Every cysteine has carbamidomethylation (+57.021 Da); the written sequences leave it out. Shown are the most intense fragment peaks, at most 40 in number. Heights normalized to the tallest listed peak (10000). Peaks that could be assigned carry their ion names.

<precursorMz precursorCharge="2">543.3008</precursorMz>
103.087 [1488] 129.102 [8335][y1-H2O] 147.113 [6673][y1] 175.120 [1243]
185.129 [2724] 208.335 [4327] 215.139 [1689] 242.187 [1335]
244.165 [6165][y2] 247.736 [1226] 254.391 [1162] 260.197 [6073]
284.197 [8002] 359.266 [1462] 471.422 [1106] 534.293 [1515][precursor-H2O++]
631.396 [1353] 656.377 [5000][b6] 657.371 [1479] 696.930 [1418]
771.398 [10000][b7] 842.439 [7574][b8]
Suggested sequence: SGLRLEDAPK, probable, 90%
PTMs: none
Formula: C46H80N14O16
Theoretical neutral mass: 1084.5877 Da
Organism: Homo sapiens
Observed mass: 1084.587 Da
Order taken from the database: S1-E6

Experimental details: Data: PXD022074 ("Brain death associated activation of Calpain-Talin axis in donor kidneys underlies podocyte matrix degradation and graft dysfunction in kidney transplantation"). Sampled organism(s): Homo sapiens. The sample: run type: fraction series; material: kidney cortex biopsy, pooled; fraction: gel slice 09. Proteolysis: trypsin. Measurements were performed with Q Exactive HF as the instrument.